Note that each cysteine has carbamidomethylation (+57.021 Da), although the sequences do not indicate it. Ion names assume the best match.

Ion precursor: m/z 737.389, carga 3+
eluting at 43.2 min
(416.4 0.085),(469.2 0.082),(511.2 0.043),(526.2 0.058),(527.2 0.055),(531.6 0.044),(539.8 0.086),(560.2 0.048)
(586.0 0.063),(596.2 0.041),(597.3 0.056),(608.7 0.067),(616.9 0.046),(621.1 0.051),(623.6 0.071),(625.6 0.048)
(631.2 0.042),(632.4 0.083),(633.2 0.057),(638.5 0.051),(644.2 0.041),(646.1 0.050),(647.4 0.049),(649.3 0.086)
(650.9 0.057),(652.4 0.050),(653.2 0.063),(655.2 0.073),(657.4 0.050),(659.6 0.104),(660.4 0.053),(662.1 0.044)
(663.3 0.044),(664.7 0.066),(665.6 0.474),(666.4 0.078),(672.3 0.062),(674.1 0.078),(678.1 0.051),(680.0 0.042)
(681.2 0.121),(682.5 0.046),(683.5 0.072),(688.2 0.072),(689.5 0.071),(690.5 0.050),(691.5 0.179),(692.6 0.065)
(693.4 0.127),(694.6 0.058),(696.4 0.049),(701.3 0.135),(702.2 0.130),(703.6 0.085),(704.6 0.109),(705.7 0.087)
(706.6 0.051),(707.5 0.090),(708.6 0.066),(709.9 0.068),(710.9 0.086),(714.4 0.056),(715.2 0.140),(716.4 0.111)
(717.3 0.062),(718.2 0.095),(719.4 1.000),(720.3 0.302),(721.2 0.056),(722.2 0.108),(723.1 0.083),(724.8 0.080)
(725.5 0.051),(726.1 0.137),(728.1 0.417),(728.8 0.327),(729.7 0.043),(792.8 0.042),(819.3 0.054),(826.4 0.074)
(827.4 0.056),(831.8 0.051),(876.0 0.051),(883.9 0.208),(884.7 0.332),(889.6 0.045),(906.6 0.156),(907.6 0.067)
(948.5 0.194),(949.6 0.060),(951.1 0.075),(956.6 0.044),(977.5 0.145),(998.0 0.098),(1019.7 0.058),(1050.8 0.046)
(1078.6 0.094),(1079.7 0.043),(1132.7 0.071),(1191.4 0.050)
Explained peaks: 416.4 [y3 +IRK], 691.5 [y5 +CD], 977.5 [y8 +ANT], 1078.6 [y9 +T], 539.8 [y9^2+], 703.6 [y12^2+ +TLL], 948.5 [y16^2+], 998.0 [y17^2+ +V], 665.6 [y17^3+], 1019.7 [b9], 1132.7 [b10 +L], 906.6 [y7 or b8], 692.6 [y5 iso1], 1079.7 [y9 iso1]
Ranking:
  TDVKDFVTLLTANTCDIRK, very strong
Source protein: ATPase family AAA domain-containing protein 5 (ATAD5, Q96QE3) | Residues: 1377-1395 | Species: Homo sapiens | Observed mass: 2209.145 Da | Order not shown by the fragments: T1-D2, K4-V7, T8-L9, A12-T14, C15-D16, I17-K19

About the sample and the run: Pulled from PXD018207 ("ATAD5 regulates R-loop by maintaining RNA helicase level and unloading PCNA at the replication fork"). Material from Homo sapiens was analysed. Proteolysis: trypsin. Mass spectrometer: Orbitrap Fusion Lumos. Fragmentation method: CID. Fragment masses are of low resolution, good to about 0.5 m/z.